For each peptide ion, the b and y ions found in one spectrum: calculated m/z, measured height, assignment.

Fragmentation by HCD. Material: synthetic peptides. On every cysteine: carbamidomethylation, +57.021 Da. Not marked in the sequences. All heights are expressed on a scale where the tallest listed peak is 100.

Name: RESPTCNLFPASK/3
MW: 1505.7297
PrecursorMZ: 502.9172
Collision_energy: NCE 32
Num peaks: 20
147.113 8 y1
201.621 5 y4++
234.145 24 y2
235.622 2 b4++
275.155 1 y5++
286.151 13 b2
305.182 11 y3
366.161 1 b6++
373.183 44 b3
402.235 100 y4
423.182 2 b7++
479.724 10 b8++
549.303 45 y5
571.283 36 b5
662.387 11 y6
731.314 13 b6
776.430 13 y7
845.357 30 b7
936.461 4 y8
958.441 7 b8

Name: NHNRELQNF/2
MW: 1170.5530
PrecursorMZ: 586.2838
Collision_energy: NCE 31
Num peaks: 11
166.086 23 y1
252.109 69 b2
280.129 23 y2
382.694 23 b6++
446.723 93 b7++
503.744 48 b8++
529.262 32 y8++
651.296 17 b5
764.380 65 b6
892.438 80 b7
920.458 100 y7

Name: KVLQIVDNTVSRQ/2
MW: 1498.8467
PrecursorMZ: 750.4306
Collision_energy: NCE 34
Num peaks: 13
147.076 100 y1
228.171 9 b2
341.255 11 b3
390.210 11 y3
582.397 9 b5
590.326 9 y5
686.383 7 y12++
704.369 53 y6
819.396 44 y7
918.464 78 y8
1031.548 58 y9
1159.607 36 y10
1272.691 49 y11

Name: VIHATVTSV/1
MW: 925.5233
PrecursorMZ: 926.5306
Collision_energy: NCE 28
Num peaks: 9
306.166 2 y3
350.219 100 b3
421.256 86 b4
522.303 82 b5
621.372 77 b6
714.378 57 y7
722.420 43 b7
809.452 20 b8
827.462 8 y8

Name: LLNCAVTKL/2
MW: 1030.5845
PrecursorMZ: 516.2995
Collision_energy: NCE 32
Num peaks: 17
132.102 4 y1
227.175 32 b2
260.197 26 y2
341.218 6 b3
346.194 4 y6++
361.245 32 y3
403.215 6 y7++
459.758 5 y8++
460.313 14 y4
501.249 2 b4
531.350 17 y5
572.286 3 b5
671.354 2 b6
691.381 25 y6
772.402 2 b7
805.424 100 y7
918.508 27 y8

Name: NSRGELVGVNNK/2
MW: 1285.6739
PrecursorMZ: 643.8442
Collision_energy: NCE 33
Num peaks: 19
147.113 72 y1
202.082 100 b2
261.156 56 y2
375.199 61 y3
531.289 89 y5
543.307 44 y10++
544.247 33 b5
570.791 6 b11++
586.823 33 y11++
630.357 44 y6
657.331 50 b6
743.441 6 y7
756.400 89 b7
813.421 72 b8
912.490 83 b9
929.505 17 y9
1026.533 56 b10
1085.606 56 y10
1140.576 28 b11